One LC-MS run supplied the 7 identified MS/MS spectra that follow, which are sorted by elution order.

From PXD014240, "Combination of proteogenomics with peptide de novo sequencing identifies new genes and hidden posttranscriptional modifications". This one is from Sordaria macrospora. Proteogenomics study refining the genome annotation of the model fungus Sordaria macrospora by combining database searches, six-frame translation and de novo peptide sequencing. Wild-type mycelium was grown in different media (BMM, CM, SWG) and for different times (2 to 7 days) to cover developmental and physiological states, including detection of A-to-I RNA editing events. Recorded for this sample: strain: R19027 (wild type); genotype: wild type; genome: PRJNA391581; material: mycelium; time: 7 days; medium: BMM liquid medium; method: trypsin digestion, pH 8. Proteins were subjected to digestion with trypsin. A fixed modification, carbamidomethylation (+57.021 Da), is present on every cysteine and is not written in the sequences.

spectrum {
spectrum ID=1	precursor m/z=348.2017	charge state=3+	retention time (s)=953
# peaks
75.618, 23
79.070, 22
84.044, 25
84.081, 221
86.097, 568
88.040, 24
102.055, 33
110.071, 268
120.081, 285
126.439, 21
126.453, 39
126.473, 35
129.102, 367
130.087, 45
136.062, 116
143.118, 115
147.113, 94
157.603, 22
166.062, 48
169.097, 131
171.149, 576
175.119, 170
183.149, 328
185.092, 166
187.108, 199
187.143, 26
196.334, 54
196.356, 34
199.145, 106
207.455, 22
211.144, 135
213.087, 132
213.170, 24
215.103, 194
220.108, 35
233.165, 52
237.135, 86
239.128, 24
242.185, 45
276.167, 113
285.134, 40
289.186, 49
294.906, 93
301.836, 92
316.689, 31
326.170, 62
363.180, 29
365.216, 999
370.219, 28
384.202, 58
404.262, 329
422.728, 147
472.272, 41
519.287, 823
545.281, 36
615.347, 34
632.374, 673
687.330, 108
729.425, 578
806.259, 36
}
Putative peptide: VVDPLDKTR
ID confidence: near certain
Molecular formula: C45H79N13O15; Mass error: +1.4 ppm; Neutral mass: 1041.583 Da; Order not fixed by the main ion series: none
Peak labels: y1 175.119 | y2 276.167 | y3 404.262 | y4 519.287 | y5 632.374 | y5(2+) 316.689 | y6 729.425 | y6(2+) 365.216 | y7(2+) 422.728 | b2 199.145 | y5-NH3 615.347 | a2 171.149 | PL-CO internal 183.149 | DP-CO internal 185.092 | VD-CO internal 187.108 | PL internal 211.144 | DP internal 213.087 | VD internal 215.103 | DPL internal 326.170 | immonium K-NH3 84.081 | immonium L/I 86.097 | immonium D 88.040

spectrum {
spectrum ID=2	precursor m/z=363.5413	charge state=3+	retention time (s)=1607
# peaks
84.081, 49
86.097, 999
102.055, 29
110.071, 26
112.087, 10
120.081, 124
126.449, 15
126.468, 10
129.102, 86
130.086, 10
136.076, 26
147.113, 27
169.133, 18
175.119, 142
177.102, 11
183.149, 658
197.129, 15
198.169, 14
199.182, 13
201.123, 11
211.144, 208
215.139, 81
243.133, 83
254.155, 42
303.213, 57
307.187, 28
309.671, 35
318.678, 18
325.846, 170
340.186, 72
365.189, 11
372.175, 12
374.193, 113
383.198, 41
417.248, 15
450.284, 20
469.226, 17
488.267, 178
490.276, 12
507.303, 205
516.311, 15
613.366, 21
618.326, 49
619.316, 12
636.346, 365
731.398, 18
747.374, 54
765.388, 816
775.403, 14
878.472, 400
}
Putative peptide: LPIEEGFKR
ID confidence: near certain
Molecular formula: C50H81N13O14; Mass error: -0.5 ppm; Neutral mass: 1087.602 Da; Order not fixed by the main ion series: none
Peak labels: y1 175.119 | y2 303.213 | y3 450.284 | y4 507.303 | y4(2+) 254.155 | y5 636.346 | y5(2+) 318.678 | y6 765.388 | y6(2+) 383.198 | y7 878.472 | y8(2+) 488.267 | y8(3+) 325.846 | b2 211.144 | y4-NH3 490.276 | y5-NH3 619.316 | y5-H2O(2+) 309.671 | y6-H2O 747.374 | y6-H2O(2+) 374.193 | a2 183.149 | IE-CO internal 215.139 | IE internal 243.133 | PIE internal 340.186 | IEE internal 372.175 | PIEE internal 469.226 | immonium K-NH3 84.081 | immonium L/I 86.097 | immonium E 102.055 | immonium R-NH3 112.087 | immonium F 120.081

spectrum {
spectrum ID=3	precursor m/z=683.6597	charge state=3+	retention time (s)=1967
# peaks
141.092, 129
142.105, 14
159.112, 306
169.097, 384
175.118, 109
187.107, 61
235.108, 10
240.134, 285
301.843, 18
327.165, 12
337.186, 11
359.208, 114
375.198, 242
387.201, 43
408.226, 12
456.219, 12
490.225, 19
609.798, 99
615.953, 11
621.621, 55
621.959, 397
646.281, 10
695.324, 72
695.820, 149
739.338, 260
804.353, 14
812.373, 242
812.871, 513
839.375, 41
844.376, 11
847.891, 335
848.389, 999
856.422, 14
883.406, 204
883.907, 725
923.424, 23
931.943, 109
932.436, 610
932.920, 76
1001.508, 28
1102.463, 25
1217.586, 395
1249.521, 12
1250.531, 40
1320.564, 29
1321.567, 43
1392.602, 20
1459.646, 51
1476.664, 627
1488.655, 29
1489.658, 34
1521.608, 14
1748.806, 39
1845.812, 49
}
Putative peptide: SVPAAFSGDSEQNRLDAER
ID confidence: near certain
Molecular formula: C84H133N27O33; Mass error: +0.7 ppm; Neutral mass: 2047.957 Da; Order not fixed by the main ion series: S1-V2, G8-D9, S10-E11, Q12-L15, A17-E18
Peak labels: y1 175.118 | y3 375.198 | y4 490.225 | y8 1001.508 | y10 1217.586 | y12(2+) 695.324 | y13 1476.664 | y14(2+) 812.373 | y15(2+) 847.891 | y16(2+) 883.406 | y17(2+) 931.943 | y17(3+) 621.621 | b2 187.107 | y7-NH3 856.422 | y13-NH3 1459.646 | y15-NH3(2+) 839.375 | y17-NH3 1845.812 | y17-NH3(2+) 923.424 | b2-H2O 169.097 | b4-H2O 337.186 | b5-H2O 408.226 | a2 159.112 | FS internal 235.108 | PAA internal 240.134 | PAAF internal 387.201

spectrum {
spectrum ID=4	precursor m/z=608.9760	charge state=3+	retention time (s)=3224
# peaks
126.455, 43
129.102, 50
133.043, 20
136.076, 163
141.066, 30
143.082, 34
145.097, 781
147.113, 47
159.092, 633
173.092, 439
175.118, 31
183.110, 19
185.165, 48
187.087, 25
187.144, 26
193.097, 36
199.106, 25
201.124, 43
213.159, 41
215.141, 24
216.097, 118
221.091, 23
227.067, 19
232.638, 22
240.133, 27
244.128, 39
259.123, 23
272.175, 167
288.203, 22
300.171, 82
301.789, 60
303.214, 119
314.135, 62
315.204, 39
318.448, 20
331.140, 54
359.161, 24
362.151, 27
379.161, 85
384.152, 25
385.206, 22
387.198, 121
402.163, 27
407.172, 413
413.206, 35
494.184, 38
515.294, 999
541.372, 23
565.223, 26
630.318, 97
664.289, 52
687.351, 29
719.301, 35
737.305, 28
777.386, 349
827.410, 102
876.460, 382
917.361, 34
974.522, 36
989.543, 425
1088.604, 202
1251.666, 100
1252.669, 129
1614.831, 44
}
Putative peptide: TAADSQYVLVFDPDRK
ID confidence: near certain
Molecular formula: C81H125N21O27; Mass error: +0.4 ppm; Neutral mass: 1823.906 Da; Order not fixed by the main ion series: T1-A2, S5-Q6, P13-D14
Peak labels: y1 147.113 | y2 303.214 | y4 515.294 | y5 630.318 | y6 777.386 | y7 876.460 | y8 989.543 | y9 1088.604 | y10 1251.666 | b2 173.092 | b3 244.128 | b4 359.161 | b7 737.305 | y1-H2O 129.102 | b7-H2O 719.301 | a2 145.097 | AA internal 143.082 | VL-CO internal 185.165 | VL internal 213.159 | SQ internal 216.097 | SQY internal 379.161 | ADSQ internal 402.163 | DSQY internal 494.184 | immonium Y 136.076 | y10 iso1 1252.669

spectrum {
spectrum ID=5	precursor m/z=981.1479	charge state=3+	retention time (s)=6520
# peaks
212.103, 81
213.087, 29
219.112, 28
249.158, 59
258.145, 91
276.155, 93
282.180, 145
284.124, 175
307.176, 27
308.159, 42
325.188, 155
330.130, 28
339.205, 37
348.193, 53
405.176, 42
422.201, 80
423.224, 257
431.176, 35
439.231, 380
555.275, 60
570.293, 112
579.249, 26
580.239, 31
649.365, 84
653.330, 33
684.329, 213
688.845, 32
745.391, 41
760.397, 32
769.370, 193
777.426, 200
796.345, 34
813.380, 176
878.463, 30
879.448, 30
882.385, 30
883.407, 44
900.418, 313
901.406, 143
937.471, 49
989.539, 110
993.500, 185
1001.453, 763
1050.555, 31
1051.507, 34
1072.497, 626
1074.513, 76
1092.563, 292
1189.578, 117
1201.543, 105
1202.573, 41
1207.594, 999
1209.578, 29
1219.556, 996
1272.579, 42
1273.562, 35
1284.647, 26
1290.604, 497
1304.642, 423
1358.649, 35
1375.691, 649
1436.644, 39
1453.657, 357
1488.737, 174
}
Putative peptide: NPLNPIQTDVDPALYAFATSENFFEK
ID confidence: near certain
Molecular formula: C135H197N31O43; Mass error: +1.3 ppm; Neutral mass: 2940.422 Da; Order not fixed by the main ion series: N1-P2, P5-I6, E25-K26
Peak labels: y2 276.155 | y3 423.224 | y4 570.293 | y5 684.329 | y6 813.380 | y7 900.418 | y8 1001.453 | y9 1072.497 | y10 1219.556 | y11 1290.604 | y12 1453.657 | b2 212.103 | b3 325.188 | b4 439.231 | b6 649.365 | b7 777.426 | b8 878.463 | b9 993.500 | b10 1092.563 | b11 1207.594 | b12 1304.642 | b13 1375.691 | y2-H2O 258.145 | y6-NH3 796.345 | y10-H2O 1201.543 | y11-H2O 1272.579 | y11-NH3 1273.562 | y12-NH3 1436.644 | b3-H2O 307.176 | b3-NH3 308.159 | b4-NH3 422.201 | b7-NH3 760.397 | b11-H2O 1189.578 | b13-NH3 1358.649 | DP internal 213.087 | AF internal 219.112 | PAL internal 282.180 | DPA internal 284.124 | DVD internal 330.130 | PIQ internal 339.205 | ALY internal 348.193 | TDVD internal 431.176 | PIQTD internal 555.275

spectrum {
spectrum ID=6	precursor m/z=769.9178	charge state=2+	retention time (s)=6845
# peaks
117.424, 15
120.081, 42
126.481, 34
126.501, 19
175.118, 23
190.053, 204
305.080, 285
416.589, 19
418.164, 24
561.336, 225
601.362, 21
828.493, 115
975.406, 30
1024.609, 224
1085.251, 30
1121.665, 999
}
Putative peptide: (ac)-M(ox)DLPPVNLAELLR
ID confidence: near certain
Molecular formula: C68H115N17O21S; Mass error: +2.4 ppm; Neutral mass: 1537.821 Da; Order not fixed by the main ion series: P5-V6, N7-L8, A9-L12
Peak labels: y1 175.118 | y5 601.362 | y7 828.493 | y9 1024.609 | y10 1121.665 | y10(2+) 561.336 | b1 190.053 | b2 305.080 | b3 418.164

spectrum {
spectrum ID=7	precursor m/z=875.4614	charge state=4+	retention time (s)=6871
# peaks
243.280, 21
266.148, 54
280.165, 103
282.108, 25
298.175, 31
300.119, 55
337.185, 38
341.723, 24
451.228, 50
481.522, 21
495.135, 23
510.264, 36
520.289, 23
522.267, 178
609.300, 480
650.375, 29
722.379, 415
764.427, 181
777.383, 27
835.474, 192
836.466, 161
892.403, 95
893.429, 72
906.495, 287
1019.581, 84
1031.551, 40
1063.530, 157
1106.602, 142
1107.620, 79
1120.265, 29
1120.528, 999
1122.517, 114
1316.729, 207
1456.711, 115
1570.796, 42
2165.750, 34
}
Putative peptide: YRGATVEDLDPPAALSLNPSDPISLALLSAFER
ID confidence: very likely
Molecular formula: C156H248N40O51; Mass error: +3.5 ppm; Neutral mass: 3497.816 Da; Order not fixed by the main ion series: Y1-E7, L9-D10, P11-A14, L15-D21, P22-I23, F31-R33
Peak labels: y3 451.228 | y4 522.267 | y5 609.300 | y6 722.379 | y7 835.474 | y8 906.495 | y9 1019.581 | y10 1106.602 | y12 1316.729 | b7 777.383 | b8 892.403 | b10 1120.528 | b14 1456.711 | y12-NH3(2+) 650.375 | PPA internal 266.148 | PIS-H2O internal 280.165 | PSD-H2O internal 282.108 | PIS internal 298.175 | PSD internal 300.119 | PPAA internal 337.185